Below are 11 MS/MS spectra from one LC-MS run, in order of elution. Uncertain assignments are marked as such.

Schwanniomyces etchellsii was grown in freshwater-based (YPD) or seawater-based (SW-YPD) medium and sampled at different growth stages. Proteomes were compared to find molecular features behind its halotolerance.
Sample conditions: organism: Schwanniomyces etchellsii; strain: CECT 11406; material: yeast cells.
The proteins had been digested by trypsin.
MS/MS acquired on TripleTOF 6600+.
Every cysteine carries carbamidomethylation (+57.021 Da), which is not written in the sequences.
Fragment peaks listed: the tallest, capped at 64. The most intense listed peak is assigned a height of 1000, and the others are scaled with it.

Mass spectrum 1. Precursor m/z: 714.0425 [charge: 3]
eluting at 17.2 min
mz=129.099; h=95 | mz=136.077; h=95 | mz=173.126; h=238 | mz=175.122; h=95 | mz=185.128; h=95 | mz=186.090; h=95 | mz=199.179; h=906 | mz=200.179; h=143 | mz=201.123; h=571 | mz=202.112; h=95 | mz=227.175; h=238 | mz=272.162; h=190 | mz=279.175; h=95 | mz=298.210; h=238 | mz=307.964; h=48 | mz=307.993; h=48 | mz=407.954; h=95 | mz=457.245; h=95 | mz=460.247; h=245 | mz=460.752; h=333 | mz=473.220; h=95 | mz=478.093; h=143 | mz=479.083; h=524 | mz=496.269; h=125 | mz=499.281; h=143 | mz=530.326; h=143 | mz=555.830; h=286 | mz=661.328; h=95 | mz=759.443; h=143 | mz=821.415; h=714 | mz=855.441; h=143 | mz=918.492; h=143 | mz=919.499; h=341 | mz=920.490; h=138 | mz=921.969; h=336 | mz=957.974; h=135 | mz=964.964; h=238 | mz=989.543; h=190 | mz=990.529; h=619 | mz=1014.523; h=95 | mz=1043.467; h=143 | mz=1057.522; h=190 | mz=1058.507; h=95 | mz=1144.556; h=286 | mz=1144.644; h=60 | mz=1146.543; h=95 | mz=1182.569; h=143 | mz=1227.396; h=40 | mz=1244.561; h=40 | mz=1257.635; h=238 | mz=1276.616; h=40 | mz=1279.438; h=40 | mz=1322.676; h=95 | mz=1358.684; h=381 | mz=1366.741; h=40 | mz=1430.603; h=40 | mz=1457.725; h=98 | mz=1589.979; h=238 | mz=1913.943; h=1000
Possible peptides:
- LIASNPSVTLSTTYSNESKK: 90%
Explained peaks: [(136.077, "immonium Y"), (185.128, "internal IA"), (199.179, "a2"), (201.123, "internal VT"), (227.175, "b2"), (272.162, "internal IAS"), (298.210, "b3"), (499.281, "b5"), (821.415, "y15²⁺"), (921.969, "y17²⁺"), (1057.522, "y9"), (1144.556, "y10"), (1257.635, "y11"), (1358.684, "y12"), (1457.725, "y13"), (1913.943, "y18")]

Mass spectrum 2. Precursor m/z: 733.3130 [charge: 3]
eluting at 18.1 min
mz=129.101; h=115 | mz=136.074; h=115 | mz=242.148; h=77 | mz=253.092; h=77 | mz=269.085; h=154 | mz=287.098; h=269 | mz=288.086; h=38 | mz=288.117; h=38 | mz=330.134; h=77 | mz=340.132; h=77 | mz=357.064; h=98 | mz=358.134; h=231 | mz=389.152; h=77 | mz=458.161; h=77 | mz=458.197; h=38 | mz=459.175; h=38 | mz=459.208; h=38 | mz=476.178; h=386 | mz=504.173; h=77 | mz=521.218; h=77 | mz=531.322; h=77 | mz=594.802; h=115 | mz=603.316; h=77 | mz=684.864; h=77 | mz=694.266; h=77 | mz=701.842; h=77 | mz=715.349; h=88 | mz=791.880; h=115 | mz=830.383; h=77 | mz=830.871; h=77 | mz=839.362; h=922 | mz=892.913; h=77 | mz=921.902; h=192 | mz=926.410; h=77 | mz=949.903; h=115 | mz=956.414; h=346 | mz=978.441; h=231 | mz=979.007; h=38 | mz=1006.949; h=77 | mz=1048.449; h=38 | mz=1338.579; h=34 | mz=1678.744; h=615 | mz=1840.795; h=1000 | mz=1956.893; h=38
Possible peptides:
- DGNAYCDNTPLEEMREQR: 60%
- other: 40%
Explained peaks: [(136.074, "immonium Y"), (269.085, "b3-H2O"), (287.098, "b3"), (358.134, "b4"), (504.173, "b5-NH3"), (701.842, "y11²⁺"), (830.383, "y6-H2O"), (839.362, "y13²⁺"), (956.414, "y15²⁺"), (1840.795, "y14")]

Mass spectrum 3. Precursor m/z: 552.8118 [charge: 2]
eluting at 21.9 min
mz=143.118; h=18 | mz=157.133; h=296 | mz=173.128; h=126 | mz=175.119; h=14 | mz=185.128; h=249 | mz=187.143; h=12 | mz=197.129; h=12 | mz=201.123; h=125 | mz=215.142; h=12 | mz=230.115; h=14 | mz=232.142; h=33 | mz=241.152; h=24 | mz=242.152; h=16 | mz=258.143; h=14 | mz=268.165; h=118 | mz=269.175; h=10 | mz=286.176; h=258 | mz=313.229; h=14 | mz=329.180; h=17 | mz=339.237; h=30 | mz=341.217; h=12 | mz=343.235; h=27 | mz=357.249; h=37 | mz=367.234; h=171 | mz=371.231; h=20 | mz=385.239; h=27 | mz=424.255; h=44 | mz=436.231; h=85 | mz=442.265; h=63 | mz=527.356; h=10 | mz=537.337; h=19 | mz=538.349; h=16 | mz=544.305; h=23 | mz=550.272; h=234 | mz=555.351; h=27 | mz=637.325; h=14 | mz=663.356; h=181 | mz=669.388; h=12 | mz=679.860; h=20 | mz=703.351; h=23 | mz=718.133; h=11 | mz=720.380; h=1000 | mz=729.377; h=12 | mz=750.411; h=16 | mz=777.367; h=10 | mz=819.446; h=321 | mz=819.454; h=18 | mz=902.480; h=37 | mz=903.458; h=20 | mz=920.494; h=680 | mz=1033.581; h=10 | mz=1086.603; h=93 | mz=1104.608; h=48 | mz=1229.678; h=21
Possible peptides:
- AITVGINGFGR: 99%
Explained peaks: [(157.133, "a2"), (173.128, "internal TV-CO"), (175.119, "y1"), (185.128, "b2"), (201.123, "internal TV"), (232.142, "y2"), (258.143, "internal TVG"), (268.165, "b3-H2O"), (286.176, "b3"), (357.249, "a4"), (367.234, "b4-H2O"), (371.231, "internal ITVG"), (385.239, "b4"), (424.255, "b5-H2O"), (436.231, "y4"), (442.265, "b5"), (527.356, "a6"), (537.337, "b6-H2O"), (550.272, "y5"), (555.351, "b6"), (663.356, "y6"), (669.388, "b7"), (703.351, "y7-NH3"), (720.380, "y7"), (819.446, "y8"), (902.480, "y9-H2O"), (903.458, "y9-NH3"), (920.494, "y9"), (1033.581, "y10"), (1104.608, "precursor")]

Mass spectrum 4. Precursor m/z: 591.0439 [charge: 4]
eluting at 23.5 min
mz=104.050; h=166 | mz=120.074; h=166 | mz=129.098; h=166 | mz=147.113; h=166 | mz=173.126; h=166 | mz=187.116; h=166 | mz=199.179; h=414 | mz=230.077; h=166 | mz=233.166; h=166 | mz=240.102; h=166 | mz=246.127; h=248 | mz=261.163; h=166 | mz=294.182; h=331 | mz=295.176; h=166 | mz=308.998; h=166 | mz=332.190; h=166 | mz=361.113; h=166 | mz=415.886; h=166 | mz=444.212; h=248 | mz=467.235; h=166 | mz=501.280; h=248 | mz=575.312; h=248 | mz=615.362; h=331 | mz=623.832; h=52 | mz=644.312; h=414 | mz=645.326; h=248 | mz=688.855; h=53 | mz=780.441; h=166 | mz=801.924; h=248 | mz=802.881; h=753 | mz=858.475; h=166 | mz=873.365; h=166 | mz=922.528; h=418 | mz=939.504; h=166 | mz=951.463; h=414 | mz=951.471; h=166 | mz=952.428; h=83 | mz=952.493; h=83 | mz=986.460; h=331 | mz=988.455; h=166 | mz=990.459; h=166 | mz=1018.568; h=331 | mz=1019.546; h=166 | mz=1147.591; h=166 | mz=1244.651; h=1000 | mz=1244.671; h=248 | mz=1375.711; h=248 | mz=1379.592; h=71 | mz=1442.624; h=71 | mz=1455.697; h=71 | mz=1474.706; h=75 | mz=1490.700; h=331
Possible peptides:
- IIEQCINDMPEGPVKVEDFK: 90%
Explained peaks: [(104.050, "immonium M"), (147.113, "y1"), (199.179, "a2"), (294.182, "y2"), (644.312, "b5"), (802.881, "y14²⁺"), (986.460, "b8"), (1018.568, "y9"), (1147.591, "y10"), (1244.651, "y11"), (1375.711, "y12"), (1490.700, "y13")]

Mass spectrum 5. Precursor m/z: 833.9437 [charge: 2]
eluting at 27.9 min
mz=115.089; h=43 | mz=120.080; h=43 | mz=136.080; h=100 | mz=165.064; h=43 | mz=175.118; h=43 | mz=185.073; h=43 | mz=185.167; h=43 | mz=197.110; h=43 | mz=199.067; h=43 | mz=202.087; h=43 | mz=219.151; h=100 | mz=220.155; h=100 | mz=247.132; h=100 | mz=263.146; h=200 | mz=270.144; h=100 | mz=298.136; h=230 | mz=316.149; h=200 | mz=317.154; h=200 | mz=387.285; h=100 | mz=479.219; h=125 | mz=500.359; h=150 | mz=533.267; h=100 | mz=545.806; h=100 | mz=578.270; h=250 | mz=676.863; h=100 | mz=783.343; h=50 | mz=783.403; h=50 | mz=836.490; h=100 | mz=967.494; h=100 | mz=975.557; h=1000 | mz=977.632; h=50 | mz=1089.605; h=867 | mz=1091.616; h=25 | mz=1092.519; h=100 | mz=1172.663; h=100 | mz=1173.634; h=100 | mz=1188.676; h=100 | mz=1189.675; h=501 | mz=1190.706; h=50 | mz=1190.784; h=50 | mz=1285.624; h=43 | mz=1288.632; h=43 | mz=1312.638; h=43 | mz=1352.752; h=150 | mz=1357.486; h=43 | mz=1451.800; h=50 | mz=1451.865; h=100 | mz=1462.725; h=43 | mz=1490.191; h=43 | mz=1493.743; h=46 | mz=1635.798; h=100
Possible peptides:
- DTVYVNPQSYIVIR: 90%
Explained peaks: [(175.118, "y1"), (298.136, "b3-H2O"), (316.149, "b3"), (479.219, "b4"), (500.359, "y4"), (975.557, "y8"), (1089.605, "y9"), (1188.676, "y10")]

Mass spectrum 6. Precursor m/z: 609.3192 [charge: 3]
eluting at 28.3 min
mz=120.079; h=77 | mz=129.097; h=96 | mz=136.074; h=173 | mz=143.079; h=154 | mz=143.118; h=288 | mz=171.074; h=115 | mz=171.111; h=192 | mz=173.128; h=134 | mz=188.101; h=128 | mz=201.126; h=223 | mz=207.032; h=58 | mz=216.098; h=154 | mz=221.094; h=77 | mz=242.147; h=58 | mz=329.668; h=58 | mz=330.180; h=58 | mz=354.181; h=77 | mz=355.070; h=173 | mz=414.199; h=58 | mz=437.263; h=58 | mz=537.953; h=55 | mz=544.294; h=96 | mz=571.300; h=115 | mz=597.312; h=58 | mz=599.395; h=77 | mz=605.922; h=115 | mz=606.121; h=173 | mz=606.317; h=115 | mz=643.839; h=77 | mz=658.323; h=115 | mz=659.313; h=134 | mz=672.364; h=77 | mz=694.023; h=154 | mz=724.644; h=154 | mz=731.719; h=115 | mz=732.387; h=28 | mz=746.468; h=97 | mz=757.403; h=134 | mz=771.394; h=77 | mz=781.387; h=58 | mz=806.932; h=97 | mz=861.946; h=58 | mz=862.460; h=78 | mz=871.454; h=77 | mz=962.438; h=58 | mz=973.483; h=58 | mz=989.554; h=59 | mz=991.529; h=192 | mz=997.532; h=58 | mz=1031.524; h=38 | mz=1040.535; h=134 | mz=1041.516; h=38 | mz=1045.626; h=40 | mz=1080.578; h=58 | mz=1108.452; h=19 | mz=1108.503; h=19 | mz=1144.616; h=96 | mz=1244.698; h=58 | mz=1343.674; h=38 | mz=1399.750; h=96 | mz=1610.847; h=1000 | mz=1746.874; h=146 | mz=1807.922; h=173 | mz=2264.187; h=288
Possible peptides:
- NTPNLEQVIREDIER: 90%
Explained peaks: [(188.101, "a2"), (216.098, "b2"), (571.300, "y14³⁺"), (643.839, "y10²⁺"), (757.403, "y12²⁺"), (991.529, "b9-H2O"), (1399.750, "y11"), (1610.847, "y13")]

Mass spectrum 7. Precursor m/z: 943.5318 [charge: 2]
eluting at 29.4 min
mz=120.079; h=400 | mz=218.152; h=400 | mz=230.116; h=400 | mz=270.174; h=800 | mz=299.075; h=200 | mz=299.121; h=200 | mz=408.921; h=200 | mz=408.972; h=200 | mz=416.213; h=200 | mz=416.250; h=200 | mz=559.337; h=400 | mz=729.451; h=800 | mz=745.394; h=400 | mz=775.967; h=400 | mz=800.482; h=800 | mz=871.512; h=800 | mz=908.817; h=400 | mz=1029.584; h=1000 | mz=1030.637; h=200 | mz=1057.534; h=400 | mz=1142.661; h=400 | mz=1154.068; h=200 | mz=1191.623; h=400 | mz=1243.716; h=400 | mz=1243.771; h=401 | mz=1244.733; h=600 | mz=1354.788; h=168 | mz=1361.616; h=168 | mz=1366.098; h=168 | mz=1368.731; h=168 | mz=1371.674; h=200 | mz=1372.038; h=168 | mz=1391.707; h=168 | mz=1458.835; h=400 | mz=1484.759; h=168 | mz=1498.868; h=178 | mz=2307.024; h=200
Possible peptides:
- GIVASSQTLASAAGIEVLAK: 90%
Explained peaks: [(218.152, "y2"), (559.337, "y5"), (729.451, "y7"), (800.482, "y8"), (871.512, "y9"), (1029.584, "y11"), (1142.661, "y12"), (1243.716, "y13"), (1458.835, "y15")]

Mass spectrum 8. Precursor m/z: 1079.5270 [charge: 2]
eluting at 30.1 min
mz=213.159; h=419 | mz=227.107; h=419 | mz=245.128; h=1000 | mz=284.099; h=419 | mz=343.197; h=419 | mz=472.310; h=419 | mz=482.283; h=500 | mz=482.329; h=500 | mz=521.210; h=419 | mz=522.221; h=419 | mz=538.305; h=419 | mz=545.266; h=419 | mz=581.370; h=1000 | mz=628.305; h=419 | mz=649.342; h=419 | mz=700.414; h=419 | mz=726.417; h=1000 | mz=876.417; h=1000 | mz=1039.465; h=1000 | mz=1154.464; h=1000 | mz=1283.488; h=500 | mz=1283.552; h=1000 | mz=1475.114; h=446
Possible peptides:
- LATTLVYLEDYQGAVDCAR: 60%
- other: 40%
Explained peaks: [(521.210, "y4"), (581.370, "b6-H2O"), (1039.465, "y9"), (1283.552, "y11")]

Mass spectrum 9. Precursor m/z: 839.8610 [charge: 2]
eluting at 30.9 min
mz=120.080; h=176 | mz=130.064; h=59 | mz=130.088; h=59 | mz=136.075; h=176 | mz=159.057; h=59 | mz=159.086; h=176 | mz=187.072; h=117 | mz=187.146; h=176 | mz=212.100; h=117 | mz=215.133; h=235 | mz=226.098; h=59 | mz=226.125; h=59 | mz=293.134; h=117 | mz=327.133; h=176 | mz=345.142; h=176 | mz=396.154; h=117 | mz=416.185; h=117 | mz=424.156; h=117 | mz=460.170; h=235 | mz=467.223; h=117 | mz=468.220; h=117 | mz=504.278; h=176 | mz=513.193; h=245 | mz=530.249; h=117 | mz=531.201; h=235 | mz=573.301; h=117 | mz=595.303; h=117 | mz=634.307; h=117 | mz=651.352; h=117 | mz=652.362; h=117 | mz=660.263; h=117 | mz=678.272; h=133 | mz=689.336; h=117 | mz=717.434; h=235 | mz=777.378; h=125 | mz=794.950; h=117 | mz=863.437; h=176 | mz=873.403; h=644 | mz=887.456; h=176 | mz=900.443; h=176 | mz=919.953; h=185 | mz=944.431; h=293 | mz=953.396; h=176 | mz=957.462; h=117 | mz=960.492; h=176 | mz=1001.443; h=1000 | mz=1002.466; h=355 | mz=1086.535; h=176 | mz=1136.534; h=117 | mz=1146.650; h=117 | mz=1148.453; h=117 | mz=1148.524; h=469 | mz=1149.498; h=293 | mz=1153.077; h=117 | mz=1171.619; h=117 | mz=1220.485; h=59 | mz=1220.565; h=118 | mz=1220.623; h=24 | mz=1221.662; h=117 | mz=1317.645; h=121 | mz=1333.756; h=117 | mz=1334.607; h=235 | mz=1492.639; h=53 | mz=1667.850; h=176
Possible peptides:
- DAGTDAFGAFMQYER: 99%
Explained peaks: [(120.080, "immonium F"), (136.075, "immonium Y"), (187.072, "b2"), (327.133, "b4-H2O"), (345.142, "b4"), (460.170, "b5"), (467.223, "y3"), (513.193, "b6-H2O"), (531.201, "b6"), (660.263, "b7-H2O"), (678.272, "b7"), (873.403, "y6"), (944.431, "y7"), (953.396, "b10"), (1001.443, "y8"), (1148.524, "y9"), (1334.607, "y11"), (1492.639, "y13")]

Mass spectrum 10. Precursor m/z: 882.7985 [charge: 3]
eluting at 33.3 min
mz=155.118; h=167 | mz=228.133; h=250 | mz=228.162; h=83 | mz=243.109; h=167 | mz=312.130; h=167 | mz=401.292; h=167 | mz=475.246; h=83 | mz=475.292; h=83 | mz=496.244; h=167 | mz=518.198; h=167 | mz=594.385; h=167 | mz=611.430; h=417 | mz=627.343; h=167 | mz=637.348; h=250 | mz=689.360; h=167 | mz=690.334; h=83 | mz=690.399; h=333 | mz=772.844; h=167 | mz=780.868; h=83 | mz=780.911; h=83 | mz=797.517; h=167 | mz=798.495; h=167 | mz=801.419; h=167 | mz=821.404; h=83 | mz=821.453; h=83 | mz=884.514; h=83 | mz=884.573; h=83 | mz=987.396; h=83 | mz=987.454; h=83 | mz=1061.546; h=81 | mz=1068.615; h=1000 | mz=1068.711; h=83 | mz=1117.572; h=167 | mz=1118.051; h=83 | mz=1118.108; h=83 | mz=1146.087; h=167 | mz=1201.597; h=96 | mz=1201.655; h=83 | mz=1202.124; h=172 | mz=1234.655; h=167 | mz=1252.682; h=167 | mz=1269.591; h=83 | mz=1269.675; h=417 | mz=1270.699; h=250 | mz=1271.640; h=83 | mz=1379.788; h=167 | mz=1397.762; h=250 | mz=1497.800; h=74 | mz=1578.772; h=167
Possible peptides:
- INQGLTEVHAWQSNPSSWPLLLR: 90%
Explained peaks: [(228.133, "b2"), (243.109, "internal NQ"), (401.292, "y3"), (611.430, "y5"), (627.343, "b6"), (689.360, "b12²⁺"), (780.868, "b14-H2O²⁺"), (797.517, "y6"), (1068.615, "y9"), (1117.572, "y19²⁺"), (1146.087, "y20²⁺"), (1201.597, "y21-NH3²⁺"), (1252.682, "y11-NH3"), (1269.675, "y11"), (1397.762, "y12"), (1578.772, "b14")]

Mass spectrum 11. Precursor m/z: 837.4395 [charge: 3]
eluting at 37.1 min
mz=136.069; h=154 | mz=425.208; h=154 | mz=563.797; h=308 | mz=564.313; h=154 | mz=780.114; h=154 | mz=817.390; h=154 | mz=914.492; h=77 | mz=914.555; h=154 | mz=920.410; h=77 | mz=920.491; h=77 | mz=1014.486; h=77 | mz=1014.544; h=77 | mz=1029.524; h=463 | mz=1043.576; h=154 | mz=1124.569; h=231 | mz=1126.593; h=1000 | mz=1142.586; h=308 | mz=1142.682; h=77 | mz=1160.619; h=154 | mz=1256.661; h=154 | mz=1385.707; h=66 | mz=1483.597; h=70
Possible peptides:
- VSLTEQEIEILEPSIYLQSYR: 60%
- other: 40%
Explained peaks: [(425.208, "y3"), (563.797, "y9²⁺"), (1029.524, "b9"), (1124.569, "b10-H2O"), (1126.593, "y9"), (1142.586, "b10")]